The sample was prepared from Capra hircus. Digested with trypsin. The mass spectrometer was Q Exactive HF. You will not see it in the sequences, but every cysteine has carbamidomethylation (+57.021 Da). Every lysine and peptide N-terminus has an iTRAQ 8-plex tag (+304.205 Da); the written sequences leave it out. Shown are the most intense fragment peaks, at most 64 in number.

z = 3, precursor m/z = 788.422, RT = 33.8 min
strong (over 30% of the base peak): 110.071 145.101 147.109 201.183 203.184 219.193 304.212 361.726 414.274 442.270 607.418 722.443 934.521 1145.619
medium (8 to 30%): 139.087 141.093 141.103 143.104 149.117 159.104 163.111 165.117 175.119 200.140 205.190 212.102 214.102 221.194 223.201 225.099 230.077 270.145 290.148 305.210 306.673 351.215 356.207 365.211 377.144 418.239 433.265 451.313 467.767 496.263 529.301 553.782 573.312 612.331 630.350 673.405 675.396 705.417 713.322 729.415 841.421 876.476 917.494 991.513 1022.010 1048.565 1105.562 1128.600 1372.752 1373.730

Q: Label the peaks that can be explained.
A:
m/z 110.071: immonium H
m/z 212.102: int(PN)
m/z 230.077: int(DN)
m/z 304.212: y2^2
m/z 305.210: whole tag
m/z 306.673: b3-H2O^2
m/z 356.207: b4-H2O^2
m/z 361.726: y3^2
m/z 365.211: b4^2
m/z 377.144: int(FDN)
m/z 414.274: a1
m/z 442.270: b1
m/z 451.313: y1
m/z 467.767: y5^2
m/z 496.263: b6^2
m/z 529.301: b2
m/z 573.312: y7^2
m/z 607.418: y2
m/z 612.331: b3-H2O
m/z 630.350: b3
m/z 705.417: y3-NH3
m/z 722.443: y3
m/z 729.415: b4
m/z 876.476: b5
m/z 917.494: y5-NH3
m/z 934.521: y5
m/z 991.513: b6
m/z 1048.565: y6
m/z 1105.562: b7
m/z 1128.600: y7-NH3
m/z 1145.619: y7
m/z 1372.752: y9

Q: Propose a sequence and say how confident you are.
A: HSTVFDNLPNPDDRK
ID confidence: near certain

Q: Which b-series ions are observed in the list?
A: b1, b2, b3, b4, b5, b6 and b7.

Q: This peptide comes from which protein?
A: Serotransferrin (A0A8C2P2V7), residues 231 to 245 (other genes whose proteins hold it: 2).

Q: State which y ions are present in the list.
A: y1, y2, y3, y5, y6, y7 and y9.